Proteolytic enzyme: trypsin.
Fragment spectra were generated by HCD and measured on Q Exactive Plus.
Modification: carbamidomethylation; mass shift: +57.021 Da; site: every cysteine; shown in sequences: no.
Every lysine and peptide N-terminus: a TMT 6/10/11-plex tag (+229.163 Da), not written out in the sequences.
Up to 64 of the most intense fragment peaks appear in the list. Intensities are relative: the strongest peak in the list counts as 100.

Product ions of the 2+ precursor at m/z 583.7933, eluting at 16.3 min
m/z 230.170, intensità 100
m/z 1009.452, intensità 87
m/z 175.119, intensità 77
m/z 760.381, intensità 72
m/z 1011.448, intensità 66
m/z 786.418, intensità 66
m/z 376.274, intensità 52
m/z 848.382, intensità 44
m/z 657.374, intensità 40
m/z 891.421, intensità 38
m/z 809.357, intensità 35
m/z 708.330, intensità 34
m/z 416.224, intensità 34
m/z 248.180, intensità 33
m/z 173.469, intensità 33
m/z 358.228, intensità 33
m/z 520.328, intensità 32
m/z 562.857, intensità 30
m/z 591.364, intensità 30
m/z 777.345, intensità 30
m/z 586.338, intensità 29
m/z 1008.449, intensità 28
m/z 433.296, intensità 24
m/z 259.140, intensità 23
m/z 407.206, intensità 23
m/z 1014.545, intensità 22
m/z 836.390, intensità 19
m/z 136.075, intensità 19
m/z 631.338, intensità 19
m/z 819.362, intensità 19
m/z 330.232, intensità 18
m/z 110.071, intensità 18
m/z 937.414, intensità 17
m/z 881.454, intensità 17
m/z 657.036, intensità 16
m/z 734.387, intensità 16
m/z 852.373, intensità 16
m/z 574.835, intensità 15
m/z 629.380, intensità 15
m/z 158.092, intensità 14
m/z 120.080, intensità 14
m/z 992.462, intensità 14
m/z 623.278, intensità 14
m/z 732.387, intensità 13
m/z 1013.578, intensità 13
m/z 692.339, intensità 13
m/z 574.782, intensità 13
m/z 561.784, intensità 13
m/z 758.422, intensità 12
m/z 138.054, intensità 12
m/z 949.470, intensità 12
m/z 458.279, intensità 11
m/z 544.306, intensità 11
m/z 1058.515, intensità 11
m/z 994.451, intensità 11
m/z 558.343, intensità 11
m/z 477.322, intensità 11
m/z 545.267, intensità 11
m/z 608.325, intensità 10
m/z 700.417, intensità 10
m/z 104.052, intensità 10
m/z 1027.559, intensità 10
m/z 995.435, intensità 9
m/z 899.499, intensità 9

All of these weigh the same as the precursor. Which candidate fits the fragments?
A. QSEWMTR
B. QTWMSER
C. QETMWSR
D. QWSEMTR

Answer: D

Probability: 99%
Explained peaks: 104.052 (M immonium) | 158.092 (y1-17) | 175.119 (y1) | 230.170 (cleaved tag) | 259.140 (y2-17) | 330.232 (a1) | 358.228 (b1) | 407.206 (y3) | 544.306 (b2) | 623.278 (y5) | 631.338 (b3) | 732.387 (a4) | 760.381 (b4) | 809.357 (y6) | 891.421 (b5) | 992.462 (b6)